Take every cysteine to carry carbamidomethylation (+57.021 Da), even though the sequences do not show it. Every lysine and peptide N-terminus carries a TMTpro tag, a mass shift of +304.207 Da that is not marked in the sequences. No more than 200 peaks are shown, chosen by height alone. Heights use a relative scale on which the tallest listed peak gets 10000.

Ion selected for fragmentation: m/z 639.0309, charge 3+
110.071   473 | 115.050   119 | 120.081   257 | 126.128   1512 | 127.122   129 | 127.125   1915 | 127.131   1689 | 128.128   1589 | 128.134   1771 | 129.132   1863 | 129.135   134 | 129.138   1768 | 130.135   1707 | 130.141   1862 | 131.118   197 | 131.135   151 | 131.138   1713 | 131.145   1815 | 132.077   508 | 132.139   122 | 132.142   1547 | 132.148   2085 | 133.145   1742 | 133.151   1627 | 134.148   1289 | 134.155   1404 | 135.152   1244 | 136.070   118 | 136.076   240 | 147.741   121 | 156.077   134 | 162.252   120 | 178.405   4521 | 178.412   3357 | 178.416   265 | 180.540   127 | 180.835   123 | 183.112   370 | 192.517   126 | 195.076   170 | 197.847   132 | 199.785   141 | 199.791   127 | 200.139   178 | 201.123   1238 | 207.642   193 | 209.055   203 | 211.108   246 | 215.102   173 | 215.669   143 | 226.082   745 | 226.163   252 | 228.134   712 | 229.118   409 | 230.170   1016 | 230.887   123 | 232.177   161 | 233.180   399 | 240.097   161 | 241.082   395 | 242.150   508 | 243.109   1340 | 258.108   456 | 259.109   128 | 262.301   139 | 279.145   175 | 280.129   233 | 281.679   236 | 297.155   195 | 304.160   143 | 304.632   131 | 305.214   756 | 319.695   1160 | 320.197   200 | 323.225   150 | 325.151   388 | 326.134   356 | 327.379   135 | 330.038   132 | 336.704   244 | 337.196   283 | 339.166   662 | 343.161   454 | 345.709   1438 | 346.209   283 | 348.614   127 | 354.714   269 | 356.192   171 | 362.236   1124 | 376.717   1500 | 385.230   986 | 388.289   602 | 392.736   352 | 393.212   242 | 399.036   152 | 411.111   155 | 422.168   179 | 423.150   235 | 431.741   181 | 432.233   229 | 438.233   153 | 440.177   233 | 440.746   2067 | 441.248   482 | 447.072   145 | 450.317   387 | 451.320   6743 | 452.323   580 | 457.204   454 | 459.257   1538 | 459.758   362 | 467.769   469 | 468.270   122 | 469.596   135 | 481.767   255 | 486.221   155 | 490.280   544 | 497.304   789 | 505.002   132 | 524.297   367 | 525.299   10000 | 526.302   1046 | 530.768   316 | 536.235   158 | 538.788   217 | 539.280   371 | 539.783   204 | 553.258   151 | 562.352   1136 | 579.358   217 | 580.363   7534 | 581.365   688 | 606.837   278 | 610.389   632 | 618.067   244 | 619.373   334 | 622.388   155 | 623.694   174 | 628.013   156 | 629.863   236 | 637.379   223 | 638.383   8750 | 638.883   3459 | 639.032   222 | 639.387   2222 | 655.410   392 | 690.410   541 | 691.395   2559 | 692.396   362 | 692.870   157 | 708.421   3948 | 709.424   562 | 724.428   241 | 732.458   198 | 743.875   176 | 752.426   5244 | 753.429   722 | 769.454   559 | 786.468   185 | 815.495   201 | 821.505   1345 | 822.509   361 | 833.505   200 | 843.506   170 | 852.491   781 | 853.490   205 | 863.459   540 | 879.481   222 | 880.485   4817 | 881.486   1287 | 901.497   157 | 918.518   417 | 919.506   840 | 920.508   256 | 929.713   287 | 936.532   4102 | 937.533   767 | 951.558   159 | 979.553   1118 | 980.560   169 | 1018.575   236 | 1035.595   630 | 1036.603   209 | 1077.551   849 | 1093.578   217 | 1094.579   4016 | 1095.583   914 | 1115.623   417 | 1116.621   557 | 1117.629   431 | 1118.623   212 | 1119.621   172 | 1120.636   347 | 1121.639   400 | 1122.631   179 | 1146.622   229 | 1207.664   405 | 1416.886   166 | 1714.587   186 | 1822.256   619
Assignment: GYLNQVDLQEK
ID confidence: confident
Chemical formula: C73[13C]14H141N17[15N]4O26 | Explained intensity: 66% | Cleavages seen: 9 of 10 | Source protein: Tetratricopeptide repeat protein 12 (TTC12, Q9H892) | Position in protein: 213-223 | Organism: Homo sapiens | Order not fixed by the main ion series: L3-N4
Matched peaks: 126.128 -> reporter, 127.122 -> reporter, 127.125 -> reporter, 127.131 -> reporter, 128.128 -> reporter, 128.134 -> reporter, 129.132 -> reporter, 129.135 -> reporter, 129.138 -> reporter, 130.135 -> reporter, 130.141 -> reporter, 131.135 -> reporter, 131.138 -> reporter, 131.145 -> reporter, 132.139 -> reporter, 132.142 -> reporter, 132.148 -> reporter, 133.145 -> reporter, 133.151 -> reporter, 134.148 -> reporter, 134.155 -> reporter, 135.152 -> reporter, 136.076 -> imm. Y, 200.139 -> int LN-CO, 201.123 -> int DL-CO, 215.102 -> int VD, 226.163 -> y1 2+, 228.134 -> int LN, 229.118 -> int DL, 240.097 -> int QE-H2O, 242.150 -> int LQ, 243.109 -> int NQ, 258.108 -> int QE, 259.109 -> int QE iso1, 281.679 -> y2-H2O 2+, 305.214 -> whole tag, 343.161 -> int QVD, 345.709 -> y3-H2O 2+, 346.209 -> y3-H2O 2+ iso1, 354.714 -> y3 2+, 356.192 -> int LNQ, 362.236 -> b1, 451.320 -> y1, 452.323 -> y1 iso1, 457.204 -> int NQVD, 486.221 -> int DLQE, 497.304 -> a2, 525.299 -> b2, 526.302 -> b2 iso1, 562.352 -> y2-H2O, 580.363 -> y2, 581.365 -> y2 iso1, 610.389 -> a3, 639.032 -> parent 3+, 690.410 -> y3-H2O, 691.395 -> y3-NH3, 692.396 -> y3-NH3 iso1, 708.421 -> y3, 709.424 -> y3 iso1, 724.428 -> a4, 752.426 -> b4, 753.429 -> b4 iso1, 821.505 -> y4, 822.509 -> y4 iso1, 852.491 -> a5, 853.490 -> a5 iso1, 863.459 -> b5-NH3, 880.485 -> b5, 881.486 -> b5 iso1, 918.518 -> y5-H2O, 919.506 -> y5-NH3, 920.508 -> y5-NH3 iso1, 936.532 -> y5, 937.533 -> y5 iso1, 951.558 -> a6, 979.553 -> b6, 980.560 -> b6 iso1, 1018.575 -> y6-NH3, 1035.595 -> y6, 1036.603 -> y6 iso1, 1077.551 -> b7-NH3, 1094.579 -> b7, 1095.583 -> b7 iso1, 1146.622 -> y7-NH3, 1207.664 -> b8

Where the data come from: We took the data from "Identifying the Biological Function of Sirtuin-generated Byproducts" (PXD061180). Species: Homo sapiens. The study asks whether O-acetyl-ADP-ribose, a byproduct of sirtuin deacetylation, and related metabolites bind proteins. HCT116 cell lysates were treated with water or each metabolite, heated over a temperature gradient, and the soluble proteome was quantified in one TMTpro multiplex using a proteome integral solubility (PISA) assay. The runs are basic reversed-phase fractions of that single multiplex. The sample: strain: HCT116; material: cell lysate; extract: soluble fraction after 48-58 °C heat gradient; multiplexed treatments: water control, O-acetyl-ADP-ribose, ADP-ribose, nicotinamide, NAD, AMP (1 mM each). Cleavage enzyme: trypsin. The measurements used Orbitrap Fusion Lumos as the mass spectrometer and HCD for fragmentation.